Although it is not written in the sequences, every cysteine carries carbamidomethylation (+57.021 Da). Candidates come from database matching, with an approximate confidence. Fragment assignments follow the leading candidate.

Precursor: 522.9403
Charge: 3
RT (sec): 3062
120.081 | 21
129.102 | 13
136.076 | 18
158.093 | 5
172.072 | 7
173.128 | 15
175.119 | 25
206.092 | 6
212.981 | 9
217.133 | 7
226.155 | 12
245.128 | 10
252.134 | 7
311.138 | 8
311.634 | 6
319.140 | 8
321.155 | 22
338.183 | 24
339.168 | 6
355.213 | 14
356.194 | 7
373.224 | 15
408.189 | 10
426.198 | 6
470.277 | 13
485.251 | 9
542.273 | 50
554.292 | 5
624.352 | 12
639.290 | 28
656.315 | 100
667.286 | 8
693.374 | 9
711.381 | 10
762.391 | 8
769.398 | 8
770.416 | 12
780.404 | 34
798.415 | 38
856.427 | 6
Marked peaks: y1 = 175.119, y2 = 338.183, y3 = 485.251, y4 = 542.273, y5 = 656.315, y6 = 769.398, y7 = 856.427, b2 = 226.155, b3 = 373.224, b4 = 470.277, b6 = 624.352, b7 = 711.381, b7²⁺ = 356.194, b8 = 798.415, y1-NH3 = 158.093, y2-NH3 = 321.155, y5-NH3 = 639.290, b3-H2O = 355.213, b7-H2O = 693.374, b8-H2O = 780.404, a8 = 770.416, NG internal = 172.072, PF-CO internal = 217.133, PF internal = 245.128, PPG internal = 252.134, FY internal = 311.138, NGF internal = 319.140, PPGS internal = 339.168, PPGSS internal = 426.198, imm(F) = 120.081, imm(Y) = 136.076
Best hit: KPFPPGSSINGFYR - 99%
PTMs: none; Molecular formula: C74H107N19O19; Monoisotopic mass: 1565.7991 Da; Error: +0.0 ppm; Cleavages seen: 11 of 13; Protein: NTR domain-containing protein (DPMN_172131, A0A9D4E2J1); Measured neutral mass: 1565.799 Da; Residues the ladder does not order: K1-P2, P5-G6

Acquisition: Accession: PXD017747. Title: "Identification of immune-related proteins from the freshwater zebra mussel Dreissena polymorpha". Sample origin: Dreissena polymorpha. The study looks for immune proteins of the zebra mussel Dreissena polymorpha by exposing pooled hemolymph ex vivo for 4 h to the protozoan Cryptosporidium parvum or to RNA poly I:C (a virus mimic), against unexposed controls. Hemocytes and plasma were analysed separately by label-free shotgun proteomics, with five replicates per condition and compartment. Hemolymph centrifuged into hemocytes (Tri-reagent extraction) and plasma (acetone precipitation); short SDS-PAGE migration, single band, trypsin digestion; nanoLC C18 90 min gradient, Q Exactive HF data-dependent Top20, spectral counting. Digestion protease: trypsin. Acquisition was done on Q Exactive HF.